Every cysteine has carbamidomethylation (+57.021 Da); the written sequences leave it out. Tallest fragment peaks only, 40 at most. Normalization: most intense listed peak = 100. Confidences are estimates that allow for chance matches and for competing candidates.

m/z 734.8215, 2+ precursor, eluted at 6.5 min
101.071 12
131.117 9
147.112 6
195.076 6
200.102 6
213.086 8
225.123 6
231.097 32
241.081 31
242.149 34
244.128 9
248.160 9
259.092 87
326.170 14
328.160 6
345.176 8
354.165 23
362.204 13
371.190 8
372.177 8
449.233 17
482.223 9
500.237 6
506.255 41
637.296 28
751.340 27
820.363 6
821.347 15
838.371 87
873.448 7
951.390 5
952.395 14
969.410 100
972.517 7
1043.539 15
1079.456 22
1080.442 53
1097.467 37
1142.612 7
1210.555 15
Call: EEIQMSNMGSNTK
Certainty: almost certain, 99%
Alternatives: none
Elemental formula: C57H97N17O24S2
Share of listed intensity explained: 88%
Precursor neutral mass: 1467.628 Da
Order taken from the database: none
Annotation:
101.071 12 imm Q
131.117 9 ?
147.112 6 y1
195.076 6 ?
200.102 6 ?
213.086 8 ?
225.123 6 ?
231.097 32 a2
241.081 31 b2-18
242.149 34 int. IQ
244.128 9 ?
248.160 9 y2
259.092 87 b2
326.170 14 ?
328.160 6 ?
345.176 8 y3-17
354.165 23 b3-18
362.204 13 y3
371.190 8 int. EIQ
372.177 8 b3
449.233 17 y4
482.223 9 b4-18
500.237 6 b4
506.255 41 y5
637.296 28 y6
751.340 27 y7
820.363 6 y8-18
821.347 15 y8-17
838.371 87 y8
873.448 7 ?
951.390 5 y9-18
952.395 14 y9-17
969.410 100 y9
972.517 7 ?
1043.539 15 ?
1079.456 22 y10-18
1080.442 53 y10-17
1097.467 37 y10
1142.612 7 ?
1210.555 15 y11

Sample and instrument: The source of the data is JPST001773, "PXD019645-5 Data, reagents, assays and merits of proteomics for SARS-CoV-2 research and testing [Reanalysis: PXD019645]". Digestion: trypsin. Analysis was carried out on Orbitrap Fusion Lumos.